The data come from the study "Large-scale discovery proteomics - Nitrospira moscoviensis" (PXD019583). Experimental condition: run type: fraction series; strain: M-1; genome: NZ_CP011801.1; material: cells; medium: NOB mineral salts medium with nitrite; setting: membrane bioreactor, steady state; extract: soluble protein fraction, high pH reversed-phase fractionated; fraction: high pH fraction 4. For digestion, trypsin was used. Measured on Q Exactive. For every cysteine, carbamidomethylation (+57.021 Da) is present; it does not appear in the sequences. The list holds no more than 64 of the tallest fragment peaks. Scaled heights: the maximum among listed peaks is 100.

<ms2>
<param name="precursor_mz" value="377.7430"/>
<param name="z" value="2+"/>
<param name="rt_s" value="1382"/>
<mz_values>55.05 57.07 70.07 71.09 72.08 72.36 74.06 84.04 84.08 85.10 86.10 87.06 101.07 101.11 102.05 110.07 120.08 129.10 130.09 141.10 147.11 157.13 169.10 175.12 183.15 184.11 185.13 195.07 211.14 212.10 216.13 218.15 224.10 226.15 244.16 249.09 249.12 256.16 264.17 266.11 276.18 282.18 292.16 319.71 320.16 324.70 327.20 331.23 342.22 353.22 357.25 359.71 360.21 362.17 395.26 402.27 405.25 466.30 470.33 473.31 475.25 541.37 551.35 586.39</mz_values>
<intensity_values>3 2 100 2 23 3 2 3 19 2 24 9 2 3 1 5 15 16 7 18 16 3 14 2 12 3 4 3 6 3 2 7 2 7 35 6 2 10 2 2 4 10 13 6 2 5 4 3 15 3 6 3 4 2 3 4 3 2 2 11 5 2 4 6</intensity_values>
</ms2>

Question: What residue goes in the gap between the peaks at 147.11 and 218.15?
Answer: The gap equals 71.04 and corresponds to alanine (A), which has a residue mass of 71.04.

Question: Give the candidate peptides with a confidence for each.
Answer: APLAALAK
Probability correct: 99%
Also possible: none close

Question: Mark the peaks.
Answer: 147.11 is y1 | 218.15 is y2 | 331.23 is y3 | 402.27 is y4 | 473.31 is y5 | 586.39 is y6 | 342.22 is y7^2 | 169.10 is b2 | 282.18 is b3 | 129.10 is y1-18 | 130.09 is y1-17 | 264.17 is b3-18 | 141.10 is a2 | 157.13 is internal LA-28 | 183.15 is internal PL-28 | 185.13 is internal LA | 211.14 is internal PL | 256.16 is internal LAA | 327.20 is internal AALA | 466.30 is internal PLAAL | 70.07 is imm(P) | 84.08 is imm(K-17) | 86.10 is imm(L/I) | 101.11 is imm(K)

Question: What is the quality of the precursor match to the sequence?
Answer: Computed m/z 377.7447, giving -4.5 ppm error.